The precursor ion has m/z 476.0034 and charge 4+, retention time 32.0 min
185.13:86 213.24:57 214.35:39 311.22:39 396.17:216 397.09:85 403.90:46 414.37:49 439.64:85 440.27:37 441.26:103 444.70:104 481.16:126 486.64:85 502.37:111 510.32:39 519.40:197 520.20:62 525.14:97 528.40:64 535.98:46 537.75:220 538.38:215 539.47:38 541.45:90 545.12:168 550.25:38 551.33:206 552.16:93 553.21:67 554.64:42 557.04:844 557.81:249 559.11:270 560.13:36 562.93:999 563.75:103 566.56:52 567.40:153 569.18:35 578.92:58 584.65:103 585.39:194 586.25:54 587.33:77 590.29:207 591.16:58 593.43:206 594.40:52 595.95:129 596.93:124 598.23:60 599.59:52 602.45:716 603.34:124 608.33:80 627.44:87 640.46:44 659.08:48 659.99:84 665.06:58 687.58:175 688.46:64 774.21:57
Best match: LAAIAQEKDQEMERLR - high, 99%
PTMs: none
Molecular formula: C79H137N25O27S
Precursor error: +0.4 ppm
Matched intensity: 14%
From protein: Fas-binding factor 1 (FBF1, Q8TES7)
Protein's organism: Homo sapiens
Measured neutral mass: 1899.984 Da
Residues the ladder does not order: L1-A2, A3-A5, Q6-E7, K8-M12, E13-R16
Assignments:
ion	m/z
y9^2+	602.45
b2	185.13
b5	440.27
b12^2+	665.06
b6-NH3	551.33
b6-NH3 iso1	552.16

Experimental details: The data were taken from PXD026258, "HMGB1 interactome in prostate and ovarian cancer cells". The sample comes from Homo sapiens. Recorded for this sample: material: cancer cells. Digestion was done with trypsin. Instrument: LTQ Orbitrap Velos, CID. Fragment masses are of low resolution, good to about 0.5 m/z.